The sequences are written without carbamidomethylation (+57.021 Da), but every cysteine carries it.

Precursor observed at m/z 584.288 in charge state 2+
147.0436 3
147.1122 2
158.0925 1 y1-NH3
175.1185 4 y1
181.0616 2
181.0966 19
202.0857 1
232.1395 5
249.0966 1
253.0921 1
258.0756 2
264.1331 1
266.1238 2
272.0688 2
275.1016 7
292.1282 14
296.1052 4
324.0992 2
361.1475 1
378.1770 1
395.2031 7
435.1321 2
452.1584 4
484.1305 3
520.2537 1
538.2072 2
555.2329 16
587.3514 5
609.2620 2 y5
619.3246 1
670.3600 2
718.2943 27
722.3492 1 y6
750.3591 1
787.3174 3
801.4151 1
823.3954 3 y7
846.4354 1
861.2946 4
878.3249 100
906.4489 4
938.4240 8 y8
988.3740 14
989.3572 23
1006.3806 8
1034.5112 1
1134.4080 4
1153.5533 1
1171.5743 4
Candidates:
1) TKDTLSDMTR | 90%
Elemental formula: C46H82N14O19S
Monoisotopic mass: 1166.5601 Da
Bond coverage: 5 of 9
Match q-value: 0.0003
Order taken from the database: T1-K2, S6-T9

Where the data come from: The sample analysed here came from Homo sapiens. The sample was digested using trypsin. Instrument = Q Exactive.